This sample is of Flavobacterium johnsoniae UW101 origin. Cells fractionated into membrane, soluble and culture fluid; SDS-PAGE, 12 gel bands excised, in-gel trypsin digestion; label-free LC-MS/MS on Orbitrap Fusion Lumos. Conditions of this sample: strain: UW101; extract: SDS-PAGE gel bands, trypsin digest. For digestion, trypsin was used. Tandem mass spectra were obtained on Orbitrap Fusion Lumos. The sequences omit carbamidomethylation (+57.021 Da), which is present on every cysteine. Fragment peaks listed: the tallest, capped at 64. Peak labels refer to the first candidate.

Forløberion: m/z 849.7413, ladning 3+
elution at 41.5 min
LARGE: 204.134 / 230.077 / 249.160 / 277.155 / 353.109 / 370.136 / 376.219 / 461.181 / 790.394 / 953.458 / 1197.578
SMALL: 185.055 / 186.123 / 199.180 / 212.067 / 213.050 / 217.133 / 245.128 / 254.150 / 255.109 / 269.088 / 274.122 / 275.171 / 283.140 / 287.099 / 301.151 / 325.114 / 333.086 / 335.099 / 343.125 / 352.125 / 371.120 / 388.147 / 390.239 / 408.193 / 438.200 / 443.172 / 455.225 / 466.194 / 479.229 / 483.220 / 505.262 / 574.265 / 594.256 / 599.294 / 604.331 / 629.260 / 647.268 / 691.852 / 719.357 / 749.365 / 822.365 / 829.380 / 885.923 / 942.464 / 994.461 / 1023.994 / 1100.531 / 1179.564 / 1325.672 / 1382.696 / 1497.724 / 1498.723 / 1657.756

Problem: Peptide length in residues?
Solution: 23 residues.

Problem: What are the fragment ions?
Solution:
mz,ion
1197.578,y11
277.155,internal LY
230.077,b2
370.136,b4-H2O
249.160,internal LY-CO
461.181,internal CN[Deamidated]GK
204.134,y2
376.219,y4
953.458,y9
790.394,y8
1382.696,y13
885.923,y16^2+
1498.723,y14 isotope
275.171,y3
1497.724,y14
942.464,y17^2+
594.256,internal PFYAD
719.357,y7
287.099,b3
505.262,y5
333.086,internal CN[Deamidated]G
829.380,y15^2+
604.331,y6
599.294,y11^2+
691.852,y13^2+
186.123,y2-H2O
390.239,internal LYI
1023.994,y18^2+
245.128,internal PF
388.147,b4
371.120,b4-NH3
1657.756,y15
269.088,b3-H2O
213.050,b2-NH3
301.151,internal N[Deamidated]GK
274.122,internal LC
408.193,internal PFY
483.220,b5-H2O
749.365,y14^2+
212.067,b2-H2O
1100.531,y10
217.133,internal PF-CO
1179.564,y11-H2O
1325.672,y12
647.268,b6-NH3
479.229,internal PFYA

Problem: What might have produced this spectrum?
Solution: DNGTLYILCN[Deamidated]GKPFYADVETAGK
Probability: 99%

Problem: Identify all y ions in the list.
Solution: y2, y3, y4, y5, y6, y7, y8, y9, y10, y11, y12, y13, y14, y15, y16, y17 and y18.

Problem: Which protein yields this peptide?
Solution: Hypothetical lipoprotein (Fjoh_0092, A5FNU6), residues 218 to 240.

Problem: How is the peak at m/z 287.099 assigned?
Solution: Identity of m/z 287.099: b3 - the first 3 residues (DNG), charge 1+.